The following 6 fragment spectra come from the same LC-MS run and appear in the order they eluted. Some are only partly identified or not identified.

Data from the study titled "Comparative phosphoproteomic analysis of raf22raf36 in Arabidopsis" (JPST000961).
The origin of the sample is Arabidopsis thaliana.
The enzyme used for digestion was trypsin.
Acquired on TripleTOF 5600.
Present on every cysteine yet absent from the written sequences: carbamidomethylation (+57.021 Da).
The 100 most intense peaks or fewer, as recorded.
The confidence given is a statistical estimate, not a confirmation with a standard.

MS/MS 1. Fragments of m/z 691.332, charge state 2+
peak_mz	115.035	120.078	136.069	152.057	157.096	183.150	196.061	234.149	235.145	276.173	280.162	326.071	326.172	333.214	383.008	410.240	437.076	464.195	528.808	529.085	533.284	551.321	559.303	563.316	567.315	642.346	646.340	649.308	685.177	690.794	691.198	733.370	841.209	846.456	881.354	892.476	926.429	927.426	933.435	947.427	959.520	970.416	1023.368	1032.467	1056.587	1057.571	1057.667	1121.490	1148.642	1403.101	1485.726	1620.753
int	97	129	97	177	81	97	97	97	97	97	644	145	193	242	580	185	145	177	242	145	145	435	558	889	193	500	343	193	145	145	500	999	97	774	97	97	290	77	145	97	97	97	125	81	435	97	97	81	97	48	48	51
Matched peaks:
* 234.15 = y2
* 326.07 = b3
* 326.17 = int PEV
* 333.21 = y3
* 528.81 = y10++
* 551.32 = b6-H3PO4
* 559.30 = y5
* 563.32 = y11-H3PO4++
* 642.35 = parent-H3PO4++
* 646.34 = y6
* 649.31 = b6
* 733.37 = y7
* 846.46 = y8
* 1056.59 = y10
Candidate: SAS(ph)PLLSSPEVSK (confidence 85%); alternatively S(ph)ASPLLSSPEVSK (confidence 15%)
The doubt is over which residue is modified.
Calculated monoisotopic mass: 1380.6538 Da; Observed mass: 1380.649 Da; Residues whose order the peaks leave open: S1-S3, P4-L5, P9-E10, S12-K13

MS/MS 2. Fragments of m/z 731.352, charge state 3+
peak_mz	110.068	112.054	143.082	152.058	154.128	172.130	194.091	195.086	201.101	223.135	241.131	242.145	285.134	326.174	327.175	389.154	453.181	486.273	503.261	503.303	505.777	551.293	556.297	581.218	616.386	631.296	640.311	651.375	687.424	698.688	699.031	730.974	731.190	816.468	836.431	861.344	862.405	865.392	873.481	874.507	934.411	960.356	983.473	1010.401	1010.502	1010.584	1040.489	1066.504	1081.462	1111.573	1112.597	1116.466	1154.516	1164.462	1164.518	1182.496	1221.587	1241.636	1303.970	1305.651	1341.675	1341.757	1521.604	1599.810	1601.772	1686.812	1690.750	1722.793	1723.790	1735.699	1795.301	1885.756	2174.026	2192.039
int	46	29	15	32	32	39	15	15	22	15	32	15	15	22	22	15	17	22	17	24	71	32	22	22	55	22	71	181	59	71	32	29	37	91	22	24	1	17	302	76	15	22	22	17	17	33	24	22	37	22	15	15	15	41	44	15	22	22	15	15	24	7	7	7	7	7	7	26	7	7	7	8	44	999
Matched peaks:
* 110.07 = imm(H)
* 241.13 = b2-NH3
* 327.18 = b3-H2O
* 486.27 = y4-NH3
* 503.30 = y4
* 505.78 = y9++
* 556.30 = y10++
* 616.39 = y5
* 640.31 = b6-H3PO4
* 687.42 = y6
* 698.69 = parent-H3PO4+++
* 816.47 = y7
* 873.48 = y8
* 934.41 = b8-H2O
* 983.47 = b9-H3PO4
* 1081.46 = b9
* 1111.57 = y10
* 1154.52 = a10
* 1164.52 = b10-H2O
* 1182.50 = b10
* 1221.59 = b11-H3PO4
* 1341.68 = y12
* 2192.04 = parent
Candidate: TRSS(ph)PELTETHGEALLQSR (confidence 55%); alternatively TRS(ph)SPELTETHGEALLQSR (confidence 40%); alternatively T(ph)RSSPELTETHGEALLQSR (confidence 5%)
The doubt is over which residue is modified.
Observed mass: 2191.034 Da

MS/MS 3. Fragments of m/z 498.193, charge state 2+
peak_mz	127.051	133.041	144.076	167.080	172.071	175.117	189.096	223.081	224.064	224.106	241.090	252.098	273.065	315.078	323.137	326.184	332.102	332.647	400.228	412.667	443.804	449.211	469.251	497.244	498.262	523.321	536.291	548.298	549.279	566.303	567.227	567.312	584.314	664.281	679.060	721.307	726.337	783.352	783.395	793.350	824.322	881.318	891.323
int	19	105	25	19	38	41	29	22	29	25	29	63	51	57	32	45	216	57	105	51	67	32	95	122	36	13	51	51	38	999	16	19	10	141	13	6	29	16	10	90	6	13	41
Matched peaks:
* 144.08 = a2
* 172.07 = b2
* 175.12 = y1
* 315.08 = b3-NH3
* 326.18 = y3-NH3
* 332.10 = b3
* 332.65 = y6++
* 400.23 = y4
* 412.67 = y7++
* 449.21 = parent-H3PO4++
* 469.25 = y5-H3PO4
* 566.30 = y6-H3PO4
* 567.23 = y5
* 567.31 = y6-H3PO4 iso1
* 664.28 = y6
* 726.34 = y7-H3PO4
* 783.35 = y8-H3PO4
* 824.32 = y7
* 881.32 = y8
Candidate: NGCPS(ph)GPAR (confidence 99%)
Calculated monoisotopic mass: 994.3692 Da; Observed mass: 994.371 Da; Residues whose order the peaks leave open: G6-A8

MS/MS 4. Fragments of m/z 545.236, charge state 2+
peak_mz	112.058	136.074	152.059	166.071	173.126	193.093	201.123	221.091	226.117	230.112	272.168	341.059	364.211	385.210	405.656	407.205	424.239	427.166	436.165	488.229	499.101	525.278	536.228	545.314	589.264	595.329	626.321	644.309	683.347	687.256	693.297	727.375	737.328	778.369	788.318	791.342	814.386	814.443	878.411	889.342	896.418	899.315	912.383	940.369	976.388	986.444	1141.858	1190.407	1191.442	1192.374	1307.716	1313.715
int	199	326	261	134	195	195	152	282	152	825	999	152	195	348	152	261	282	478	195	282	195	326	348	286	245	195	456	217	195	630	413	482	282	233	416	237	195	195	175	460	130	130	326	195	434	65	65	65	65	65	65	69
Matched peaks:
* 173.13 = a2
* 201.12 = b2
* 272.17 = y2
* 385.21 = b4-H2O
* 436.17 = y7-H2O++
* 488.23 = y4-H3PO4
* 536.23 = parent-H2O++
* 589.26 = y5-H3PO4
* 687.26 = y5
* 878.41 = y8-H3PO4
* 889.34 = y7
* 912.38 = y8-CH4SO
* 976.39 = y8
Candidate: LSTTTM(ox)S(ph)PR (confidence 95%)
Calculated monoisotopic mass: 1088.4573 Da; Observed mass: 1088.457 Da; Residues whose order the peaks leave open: T5-S7, P8-R9

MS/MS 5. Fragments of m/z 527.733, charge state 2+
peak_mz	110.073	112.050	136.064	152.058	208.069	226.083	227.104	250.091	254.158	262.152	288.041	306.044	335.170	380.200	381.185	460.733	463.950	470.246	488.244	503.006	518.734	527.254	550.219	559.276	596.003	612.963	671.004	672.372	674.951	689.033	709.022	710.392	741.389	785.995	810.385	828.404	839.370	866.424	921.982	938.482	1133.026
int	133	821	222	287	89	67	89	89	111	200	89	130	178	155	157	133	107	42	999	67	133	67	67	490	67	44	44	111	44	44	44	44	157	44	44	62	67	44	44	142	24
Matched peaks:
* 262.15 = y2
* 470.25 = y4-H2O
* 488.24 = y4
* 518.73 = parent-H2O++
* 559.28 = y5
* 672.37 = y6
* 741.39 = y7-H3PO4
* 839.37 = y7
Candidate: QSS(ph)LAPESR (confidence 95%)
Calculated monoisotopic mass: 1053.4492 Da; Observed mass: 1053.451 Da; Residues whose order the peaks leave open: Q1-S2, P6-E7, S8-R9

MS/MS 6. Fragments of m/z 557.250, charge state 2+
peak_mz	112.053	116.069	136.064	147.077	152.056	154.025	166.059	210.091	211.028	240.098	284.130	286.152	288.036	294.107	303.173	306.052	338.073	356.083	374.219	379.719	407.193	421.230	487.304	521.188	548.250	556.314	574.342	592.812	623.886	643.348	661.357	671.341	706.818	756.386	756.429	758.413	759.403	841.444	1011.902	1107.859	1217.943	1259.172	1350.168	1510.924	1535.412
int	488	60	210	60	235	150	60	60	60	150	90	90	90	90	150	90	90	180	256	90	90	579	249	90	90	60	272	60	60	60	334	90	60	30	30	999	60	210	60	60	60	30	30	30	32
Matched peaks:
* 147.08 = a2
* 286.15 = y2-NH3
* 303.17 = y2
* 338.07 = b3-H2O
* 356.08 = b3
* 374.22 = y3
* 379.72 = y7++
* 421.23 = y8-H3PO4++
* 487.30 = y4
* 548.25 = parent-H2O++
* 574.34 = y5
* 643.35 = y6-H2O
* 661.36 = y6
* 758.41 = y7
* 841.44 = y8-H3PO4
Candidate: SST(ph)PSSLAQR (confidence 95%)
Calculated monoisotopic mass: 1112.4863 Da; Observed mass: 1112.485 Da; Residues whose order the peaks leave open: S1-T3, Q9-R10